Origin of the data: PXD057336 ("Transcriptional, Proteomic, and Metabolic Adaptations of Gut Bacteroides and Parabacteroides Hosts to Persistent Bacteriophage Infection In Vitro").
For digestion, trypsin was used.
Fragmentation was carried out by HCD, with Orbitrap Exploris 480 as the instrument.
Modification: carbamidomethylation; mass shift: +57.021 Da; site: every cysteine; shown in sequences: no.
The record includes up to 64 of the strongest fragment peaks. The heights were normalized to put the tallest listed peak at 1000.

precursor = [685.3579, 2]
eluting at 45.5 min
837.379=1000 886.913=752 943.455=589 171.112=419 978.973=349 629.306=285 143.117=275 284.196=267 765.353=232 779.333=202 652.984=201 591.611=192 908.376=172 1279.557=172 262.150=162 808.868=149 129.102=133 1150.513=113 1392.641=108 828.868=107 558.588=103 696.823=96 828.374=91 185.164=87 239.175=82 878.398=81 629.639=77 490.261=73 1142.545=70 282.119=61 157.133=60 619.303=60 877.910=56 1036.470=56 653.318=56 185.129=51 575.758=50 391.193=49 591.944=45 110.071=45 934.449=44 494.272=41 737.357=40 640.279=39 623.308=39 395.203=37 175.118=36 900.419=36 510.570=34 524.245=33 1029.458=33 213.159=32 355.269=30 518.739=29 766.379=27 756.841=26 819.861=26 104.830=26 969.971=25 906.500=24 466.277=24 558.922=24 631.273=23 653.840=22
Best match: KVLEYSPSAGYR
Reliability: probable
PTMs: none | Precursor error: -1.8 ppm | Matched intensity: 3% | Cleavages seen: 6 of 11 | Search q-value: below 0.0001 | Measured neutral mass: 1368.701 Da
Peaks accounted for: 175.118 (y1); 395.203 (y3); 737.357 (y7); 900.419 (y8); 1029.458 (y9); 1142.545 (y10)
Looks chimeric with: VALVGSHLENKECEVESR/3 at m/z 686.01, with 171.112 (b2); 262.150 (y2); 284.196 (b3); 391.193 (y3); 490.261 (y4); 619.303 (y5); 779.333 (y6); 906.500 (b9); 908.376 (y7); 1036.470 (y8); 1150.513 (y9); 1279.557 (y10); 1392.641 (y11)